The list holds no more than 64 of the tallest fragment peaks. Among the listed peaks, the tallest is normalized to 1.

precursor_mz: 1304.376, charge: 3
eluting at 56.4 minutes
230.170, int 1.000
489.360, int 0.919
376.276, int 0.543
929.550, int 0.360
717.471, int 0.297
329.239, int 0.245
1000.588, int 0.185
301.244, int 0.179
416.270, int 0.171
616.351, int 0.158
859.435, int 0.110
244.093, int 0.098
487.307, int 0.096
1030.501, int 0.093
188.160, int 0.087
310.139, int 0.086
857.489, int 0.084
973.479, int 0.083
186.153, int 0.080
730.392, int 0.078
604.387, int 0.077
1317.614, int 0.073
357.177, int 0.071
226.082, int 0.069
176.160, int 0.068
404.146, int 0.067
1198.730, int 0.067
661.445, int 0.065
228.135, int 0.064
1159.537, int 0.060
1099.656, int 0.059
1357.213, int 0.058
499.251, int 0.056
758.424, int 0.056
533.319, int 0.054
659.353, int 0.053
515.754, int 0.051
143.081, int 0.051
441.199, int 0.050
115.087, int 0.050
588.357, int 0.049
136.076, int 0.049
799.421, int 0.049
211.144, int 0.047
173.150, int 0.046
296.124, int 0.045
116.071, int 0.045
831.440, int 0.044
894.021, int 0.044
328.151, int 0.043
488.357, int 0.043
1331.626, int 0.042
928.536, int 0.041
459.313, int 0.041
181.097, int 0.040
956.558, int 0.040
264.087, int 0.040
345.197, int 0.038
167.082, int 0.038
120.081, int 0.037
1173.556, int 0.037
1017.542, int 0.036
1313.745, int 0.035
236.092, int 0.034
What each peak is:
mz,ion
376.276,y1
489.360,y2
604.387,y3
717.471,y4
929.550,y6
1000.588,y7
1099.656,y8
1198.730,y9
1313.745,y10
329.239,b1
416.270,b2
487.307,b3
616.351,b4
730.392,b5
859.435,b6
973.479,b7
1030.501,b8
1159.537,b9
1317.614,b11
1357.213,b22 2+
301.244,a1
459.313,a3
588.357,a4
831.440,a6
226.082,EN-H2O internal
244.093,EN internal
310.139,PSE[+14.0157]-H2O internal
328.151,PSE[+14.0157] internal
441.199,PDLD internal
659.353,AK[+229.1629]DD internal
230.170,intact tag
Best candidate: [+229.1629]-VSAENENGEGTPSE[+14.0157]IVVVAK[+229.1629]DDVVAPDLDLK[+229.1629] [weak, 40%]; or [+229.1629]-VSAENENGE[+14.0157]GTPSEIVVVAK[+229.1629]DDVVAPDLDLK[+229.1629] [very weak, 30%]; or [+229.1629]-VSAENENGEGTPSEIVVVAK[+229.1629]D[+14.0157]DVVAPDLDLK[+229.1629] [very weak, 10%]
Observed mass: 3910.106 Da

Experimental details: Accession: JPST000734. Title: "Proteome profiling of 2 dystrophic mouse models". The biological material was derived from Mus musculus. Sample conditions: strain: C57BL/6 background; material: tibialis anterior muscle; health: mixed: healthy and Duchenne muscular dystrophy models; time: 80 weeks of age; multiplexed genotypes: wild type, mdx, mdx52 (3 mice each); fraction: IEF fraction 14. Protein digestion was performed with trypsin. Peptides were fragmented with HCD and the spectra were recorded on Q Exactive.